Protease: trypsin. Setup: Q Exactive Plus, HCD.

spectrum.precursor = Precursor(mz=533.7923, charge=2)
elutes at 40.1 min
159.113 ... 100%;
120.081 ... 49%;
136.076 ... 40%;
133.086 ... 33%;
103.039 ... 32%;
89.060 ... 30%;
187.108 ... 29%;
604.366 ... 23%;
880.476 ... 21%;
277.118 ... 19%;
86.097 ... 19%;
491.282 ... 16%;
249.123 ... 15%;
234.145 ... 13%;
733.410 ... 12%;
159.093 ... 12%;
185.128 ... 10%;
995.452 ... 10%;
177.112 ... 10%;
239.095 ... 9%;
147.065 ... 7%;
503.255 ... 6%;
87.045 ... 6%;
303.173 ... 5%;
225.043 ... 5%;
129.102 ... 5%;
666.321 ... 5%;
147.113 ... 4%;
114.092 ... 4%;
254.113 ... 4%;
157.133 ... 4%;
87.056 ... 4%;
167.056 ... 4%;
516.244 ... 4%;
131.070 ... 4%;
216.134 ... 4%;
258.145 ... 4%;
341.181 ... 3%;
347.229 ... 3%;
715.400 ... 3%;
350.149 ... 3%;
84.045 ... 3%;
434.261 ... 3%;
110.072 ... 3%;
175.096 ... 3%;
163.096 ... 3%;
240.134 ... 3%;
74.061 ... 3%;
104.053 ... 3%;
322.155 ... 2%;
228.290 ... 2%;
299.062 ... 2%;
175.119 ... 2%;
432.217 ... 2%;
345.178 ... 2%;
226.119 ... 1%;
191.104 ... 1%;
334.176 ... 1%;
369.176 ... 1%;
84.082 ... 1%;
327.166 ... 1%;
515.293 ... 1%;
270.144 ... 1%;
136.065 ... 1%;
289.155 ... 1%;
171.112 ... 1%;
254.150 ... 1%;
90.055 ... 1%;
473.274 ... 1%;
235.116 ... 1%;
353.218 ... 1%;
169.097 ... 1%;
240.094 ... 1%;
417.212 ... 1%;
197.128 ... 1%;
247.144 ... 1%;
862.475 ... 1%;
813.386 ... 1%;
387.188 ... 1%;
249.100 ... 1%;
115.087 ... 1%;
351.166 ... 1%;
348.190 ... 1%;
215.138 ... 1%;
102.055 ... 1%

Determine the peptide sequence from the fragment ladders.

Converting the precursor at m/z 533.7923 (2+) to neutral mass gives 1065.570 Da.

y series | from C-terminus | start H2O + H+ (19.018):
y1 147.113: +128.095 = K
y2 234.145: +87.032 = S
y3 347.229: +113.084 = L/I
y4 434.261: +87.032 = S
y5 491.282: +57.021 = G
y6 604.366: +113.084 = L/I
y7 733.410: +129.044 = E
y8 880.476: +147.066 = F
From the end of the y ladder to the whole peptide (MH+): 186.10 = a gap that fits S + V (order open)

For the b series, read from the N-terminus and start from a proton (1.007):
b2 187.108: +186.101 = a gap that fits S + V (order open)
b3 334.176: +147.068 = F

These singly charged ions give only part of the sequence: [186.101 Da]FELGSLSK. Read L as L or I.

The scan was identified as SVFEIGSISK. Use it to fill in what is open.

SV weighs 186.100, for the gap of 186.101.
Peptide mass: 1065.571 Da (calculated).

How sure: confident
Assignments: a2+ 159.113, imm F 120.081, b2+ 187.108, y6+ 604.366, y8+ 880.476, FE internal 277.118, imm L/I 86.097, y5+ 491.282, FE-CO internal 249.123, y2+ 234.145, y7+ 733.410, y1-H2O+ 129.102, y1+ 147.113, y2-H2O+ 216.134, IGS internal 258.145, y3+ 347.229, y7-H2O+ 715.400, imm E-H2O 84.045, y4+ 434.261, IGS-H2O internal 240.134, GSIS internal 345.178, b3+ 334.176, imm K-NH3 84.082, IG internal 171.112, y5-H2O+ 473.274, b2-H2O+ 169.097, VF internal 247.144, EIGS internal 387.188, imm E 102.055